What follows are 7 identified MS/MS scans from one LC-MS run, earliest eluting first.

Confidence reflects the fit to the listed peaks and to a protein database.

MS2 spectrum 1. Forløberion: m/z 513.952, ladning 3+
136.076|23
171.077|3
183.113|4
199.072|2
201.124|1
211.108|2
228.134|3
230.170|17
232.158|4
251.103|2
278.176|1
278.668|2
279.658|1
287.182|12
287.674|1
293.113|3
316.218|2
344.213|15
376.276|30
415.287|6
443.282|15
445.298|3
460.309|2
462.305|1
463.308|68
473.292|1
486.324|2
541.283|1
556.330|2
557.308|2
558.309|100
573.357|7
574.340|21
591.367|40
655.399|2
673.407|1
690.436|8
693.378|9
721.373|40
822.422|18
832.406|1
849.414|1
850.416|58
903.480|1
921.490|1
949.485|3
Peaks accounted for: immonium Y = 136.08 | VQ internal = 228.13 | intact tag = 230.17 | y2++ = 232.16 | y3-H2O++ = 287.18 | y3-NH3++ = 287.67 | YE internal = 293.11 | a1 = 316.22 | b1 = 344.21 | y1 = 376.28 | a2 = 415.29 | b2 = 443.28 | y2-H2O = 445.30 | y2 = 463.31 | b3-NH3 = 541.28 | b3 = 558.31 | y3-H2O = 573.36 | y3-NH3 = 574.34 | y3 = 591.37 | y4-NH3 = 673.41 | y4 = 690.44 | a4 = 693.38 | b4 = 721.37 | a5 = 822.42 | b5-H2O = 832.41 | b5 = 850.42 | a6 = 921.49 | b6 = 949.49
Call: [TMT6plex]-NVDYEVQSK[TMT6plex] (near certain, 99%)
PTMs: a TMT 6/10/11-plex tag on the N-terminus and a TMT 6/10/11-plex tag on K9
Theoretical neutral mass: 1538.8346 Da

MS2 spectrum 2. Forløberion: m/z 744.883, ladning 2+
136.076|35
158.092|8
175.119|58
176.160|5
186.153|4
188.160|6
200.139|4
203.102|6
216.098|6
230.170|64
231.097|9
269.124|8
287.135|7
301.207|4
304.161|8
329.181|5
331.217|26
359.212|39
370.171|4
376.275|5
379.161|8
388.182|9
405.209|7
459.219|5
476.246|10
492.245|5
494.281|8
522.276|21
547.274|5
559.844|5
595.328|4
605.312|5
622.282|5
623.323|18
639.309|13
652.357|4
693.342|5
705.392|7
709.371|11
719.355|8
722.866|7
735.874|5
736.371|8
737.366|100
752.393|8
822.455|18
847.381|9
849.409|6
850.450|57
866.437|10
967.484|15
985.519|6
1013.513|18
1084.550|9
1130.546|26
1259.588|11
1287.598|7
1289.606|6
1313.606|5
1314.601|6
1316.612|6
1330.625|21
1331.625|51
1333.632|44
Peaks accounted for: immonium Y = 136.08 | y1-NH3 = 158.09 | y1 = 175.12 | TE-CO internal = 203.10 | TN internal = 216.10 | intact tag = 230.17 | TE internal = 231.10 | y2-NH3 = 287.14 | y2 = 304.16 | TNI internal = 329.18 | a1 = 331.22 | b1 = 359.21 | YTN internal = 379.16 | y3-NH3 = 388.18 | y3 = 405.21 | y4-NH3 = 459.22 | y4 = 476.25 | YTNI internal = 492.25 | a2 = 494.28 | b2 = 522.28 | a3 = 595.33 | b3-H2O = 605.31 | y5-NH3 = 622.28 | b3 = 623.32 | y5 = 639.31 | a4 = 709.37 | b4-H2O = 719.36 | precursor-H2O++ = 735.87 | precursor-NH3++ = 736.37 | b4 = 737.37 | y6 = 752.39 | a5 = 822.46 | y7-NH3 = 849.41 | b5 = 850.45 | y7 = 866.44 | y8 = 967.48 | a6 = 985.52 | b6 = 1013.51 | b7 = 1084.55 | y9 = 1130.55
Call: [TMT6plex]-EYTNIYATER (near certain, 99%)
PTMs: a TMT 6/10/11-plex tag on the N-terminus
Theoretical neutral mass: 1487.7459 Da

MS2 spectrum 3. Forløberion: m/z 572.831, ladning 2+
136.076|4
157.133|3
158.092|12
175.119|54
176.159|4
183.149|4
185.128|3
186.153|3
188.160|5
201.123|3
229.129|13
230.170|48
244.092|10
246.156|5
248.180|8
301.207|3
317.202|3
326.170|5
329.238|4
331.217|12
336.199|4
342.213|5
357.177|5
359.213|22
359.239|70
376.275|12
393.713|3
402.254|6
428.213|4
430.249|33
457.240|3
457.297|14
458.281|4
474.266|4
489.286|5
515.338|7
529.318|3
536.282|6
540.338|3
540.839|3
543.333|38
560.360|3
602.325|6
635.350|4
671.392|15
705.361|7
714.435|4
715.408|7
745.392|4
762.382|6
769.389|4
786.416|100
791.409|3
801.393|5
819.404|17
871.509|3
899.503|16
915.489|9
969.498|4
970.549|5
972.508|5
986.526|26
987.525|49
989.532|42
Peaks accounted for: AI-CO internal = 157.13 | y1-NH3 = 158.09 | y1 = 175.12 | AI internal = 185.13 | y2-NH3 = 229.13 | intact tag = 230.17 | QD internal = 244.09 | y2 = 246.16 | a1 = 331.22 | y3-NH3 = 342.21 | IQD internal = 357.18 | b1 = 359.21 | y3 = 359.24 | a2 = 402.25 | AIQD internal = 428.21 | b2 = 430.25 | y4-NH3 = 457.24 | y4 = 474.27 | a3 = 515.34 | b3 = 543.33 | y5 = 602.33 | b4 = 671.39 | y6 = 715.41 | b5-NH3 = 769.39 | b5 = 786.42 | a6 = 871.51 | b6 = 899.50 | b7 = 970.55
Call: [TMT6plex]-EAIQDLAR (near certain, 99%)
PTMs: a TMT 6/10/11-plex tag on the N-terminus
Theoretical neutral mass: 1143.6451 Da

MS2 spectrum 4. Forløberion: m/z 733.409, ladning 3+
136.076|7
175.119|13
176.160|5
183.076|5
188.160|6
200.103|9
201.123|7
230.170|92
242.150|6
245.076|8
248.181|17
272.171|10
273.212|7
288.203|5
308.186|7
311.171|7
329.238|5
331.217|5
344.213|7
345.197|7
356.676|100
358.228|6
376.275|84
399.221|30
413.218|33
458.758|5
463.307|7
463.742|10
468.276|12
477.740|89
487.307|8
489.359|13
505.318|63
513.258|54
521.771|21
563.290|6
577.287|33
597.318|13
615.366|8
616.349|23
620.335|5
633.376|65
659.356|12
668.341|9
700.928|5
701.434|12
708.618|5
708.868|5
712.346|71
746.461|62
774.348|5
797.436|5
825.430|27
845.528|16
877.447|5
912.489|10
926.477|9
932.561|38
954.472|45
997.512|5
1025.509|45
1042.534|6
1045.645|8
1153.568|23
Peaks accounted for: AQ internal = 200.10 | IS internal = 201.12 | intact tag = 230.17 | QI internal = 242.15 | ED internal = 245.08 | y3-H2O++ = 308.19 | b1 = 331.22 | b4++ = 356.68 | y1 = 376.28 | b5++ = 413.22 | b2 = 468.28 | b6++ = 477.74 | y2-H2O = 487.31 | y2 = 505.32 | b7++ = 513.26 | b8++ = 577.29 | b3 = 597.32 | y3-H2O = 615.37 | y3-NH3 = 616.35 | y3 = 633.38 | b10-H2O++ = 668.34 | b4 = 712.35 | y4 = 746.46 | a5 = 797.44 | b5 = 825.43 | y5 = 845.53 | a6 = 926.48 | y6 = 932.56 | b6 = 954.47 | a7 = 997.51 | b7 = 1025.51 | y7 = 1045.65 | b8 = 1153.57
Call: [TMT6plex]-THEDIEAQISVIQEK[TMT6plex] (near certain, 99%)
PTMs: a TMT 6/10/11-plex tag on the N-terminus and a TMT 6/10/11-plex tag on K15
Theoretical neutral mass: 2197.1996 Da

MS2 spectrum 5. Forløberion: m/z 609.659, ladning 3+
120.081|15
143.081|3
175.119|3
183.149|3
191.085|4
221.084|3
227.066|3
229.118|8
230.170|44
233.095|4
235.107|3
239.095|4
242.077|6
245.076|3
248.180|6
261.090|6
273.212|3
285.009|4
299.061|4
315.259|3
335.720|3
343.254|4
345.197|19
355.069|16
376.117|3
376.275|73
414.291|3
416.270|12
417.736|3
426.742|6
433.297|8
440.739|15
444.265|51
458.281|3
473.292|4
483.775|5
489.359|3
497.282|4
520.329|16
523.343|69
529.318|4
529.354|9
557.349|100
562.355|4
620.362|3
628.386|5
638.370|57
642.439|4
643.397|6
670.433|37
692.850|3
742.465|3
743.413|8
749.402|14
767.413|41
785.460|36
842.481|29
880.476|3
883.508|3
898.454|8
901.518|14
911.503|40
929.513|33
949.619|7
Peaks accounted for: immonium F = 120.08 | ED-H2O internal = 227.07 | ID internal = 229.12 | intact tag = 230.17 | ME-CO internal = 233.10 | ED internal = 245.08 | ME internal = 261.09 | b1 = 345.20 | MED internal = 376.12 | y1 = 376.28 | a2 = 416.27 | b2 = 444.27 | y2 = 523.34 | a3 = 529.35 | b3 = 557.35 | y3-H2O = 620.36 | y3 = 638.37 | a4 = 642.44 | b4 = 670.43 | y4-H2O = 749.40 | y4 = 767.41 | b5 = 785.46 | b6 = 842.48 | y5 = 898.45 | a7 = 901.52 | b7-H2O = 911.50 | b7 = 929.51
Call: [TMT6plex]-DVIIDGSMEDFK[TMT6plex] (near certain, 99%)
PTMs: a TMT 6/10/11-plex tag on the N-terminus and a TMT 6/10/11-plex tag on K12
Theoretical neutral mass: 1825.9537 Da

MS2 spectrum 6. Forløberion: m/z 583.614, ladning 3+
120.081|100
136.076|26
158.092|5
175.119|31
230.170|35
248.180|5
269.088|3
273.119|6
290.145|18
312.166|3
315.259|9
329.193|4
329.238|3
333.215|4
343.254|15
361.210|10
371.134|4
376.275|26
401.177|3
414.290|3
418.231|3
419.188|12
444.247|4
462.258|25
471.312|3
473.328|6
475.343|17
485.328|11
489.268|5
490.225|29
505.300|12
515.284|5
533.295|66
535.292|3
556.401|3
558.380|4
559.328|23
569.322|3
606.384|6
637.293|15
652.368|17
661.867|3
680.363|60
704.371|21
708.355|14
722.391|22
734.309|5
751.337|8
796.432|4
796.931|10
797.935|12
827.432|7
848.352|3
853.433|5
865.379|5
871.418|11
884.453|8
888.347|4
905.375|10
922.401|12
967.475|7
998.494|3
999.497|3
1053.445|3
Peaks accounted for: immonium F = 120.08 | y1-NH3 = 158.09 | y1 = 175.12 | intact tag = 230.17 | y2-NH3 = 273.12 | y2 = 290.15 | a1 = 333.22 | b1 = 361.21 | y3-H2O = 401.18 | y3 = 419.19 | b2-H2O = 444.25 | b2 = 462.26 | y4 = 490.23 | a3 = 505.30 | b3-H2O = 515.28 | b3 = 533.30 | y5 = 637.29 | a4 = 652.37 | b4 = 680.36 | y6-NH3 = 734.31 | y6 = 751.34 | b5 = 827.43 | y7-NH3 = 848.35 | y7 = 865.38 | b6 = 884.45 | y8-NH3 = 905.38 | y8 = 922.40 | b7 = 998.49 | b7 M+1 = 999.50
Call: [TMT6plex]-MTAFFGNNFAEDR (near certain, 99%)
PTMs: a TMT 6/10/11-plex tag on the N-terminus
Theoretical neutral mass: 1747.8191 Da

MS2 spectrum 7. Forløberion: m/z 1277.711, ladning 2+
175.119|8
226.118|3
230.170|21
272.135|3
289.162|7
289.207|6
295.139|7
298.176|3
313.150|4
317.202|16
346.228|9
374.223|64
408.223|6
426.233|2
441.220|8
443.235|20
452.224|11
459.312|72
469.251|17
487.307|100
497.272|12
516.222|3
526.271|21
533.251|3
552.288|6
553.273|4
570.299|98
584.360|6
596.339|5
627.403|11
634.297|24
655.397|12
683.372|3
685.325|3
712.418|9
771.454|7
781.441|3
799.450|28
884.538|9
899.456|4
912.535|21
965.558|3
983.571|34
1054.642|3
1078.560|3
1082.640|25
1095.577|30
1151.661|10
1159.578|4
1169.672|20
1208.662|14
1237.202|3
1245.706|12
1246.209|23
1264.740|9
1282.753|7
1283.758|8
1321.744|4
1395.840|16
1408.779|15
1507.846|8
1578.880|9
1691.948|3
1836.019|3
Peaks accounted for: y1 = 175.12 | PAG internal = 226.12 | intact tag = 230.17 | y2-NH3 = 272.14 | y2 = 289.16 | a1 = 289.21 | PVT internal = 298.18 | PAGS internal = 313.15 | b1 = 317.20 | a2 = 346.23 | b2 = 374.22 | PAGSL internal = 426.23 | a3 = 459.31 | y4-CH4SO = 469.25 | b3 = 487.31 | PAGSLA internal = 497.27 | y4-NH3 = 516.22 | y4 = 533.25 | y5-CH4SO = 570.30 | b4 = 584.36 | a5 = 627.40 | y5 = 634.30 | b5 = 655.40 | y6-CH4SO = 685.33 | b6 = 712.42 | a7 = 771.45 | b7-H2O = 781.44 | b7 = 799.45 | a8 = 884.54 | y8-CH4SO = 899.46 | b8 = 912.54 | b9-H2O = 965.56 | b9 = 983.57 | a10 = 1054.64 | b10 = 1082.64 | y10-CH4SO = 1095.58 | b11-H2O = 1151.66 | y10 = 1159.58 | b11 = 1169.67 | y11-CH4SO = 1208.66 | precursor-CH4SO++ = 1245.71 | precursor-CH4SO++ M+1 = 1246.21 | b12-H2O = 1264.74 | b12 = 1282.75 | b12 M+1 = 1283.76 | y12-CH4SO = 1321.74 | b13 = 1395.84 | y13-CH4SO = 1408.78 | y14-CH4SO = 1507.85 | y15-CH4SO = 1578.88 | y18-CH4SO = 1836.02
Call: [TMT6plex]-SGLPAGSLAVSILPVTLDTPM[Oxidation]NR (near certain, 99%)
PTMs: a TMT 6/10/11-plex tag on the N-terminus and oxidation on M21
Theoretical neutral mass: 2553.4039 Da

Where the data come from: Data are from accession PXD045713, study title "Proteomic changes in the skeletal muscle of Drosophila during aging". Sample: Drosophila melanogaster. Recorded for this sample: run type: fraction series; strain: w1118; material: thorax (skeletal muscle), male; mixed conditions: age 1 week and 8 weeks; fraction: 8. The digest was prepared with trypsin. Fragmentation was carried out by HCD, with Orbitrap Fusion as the instrument.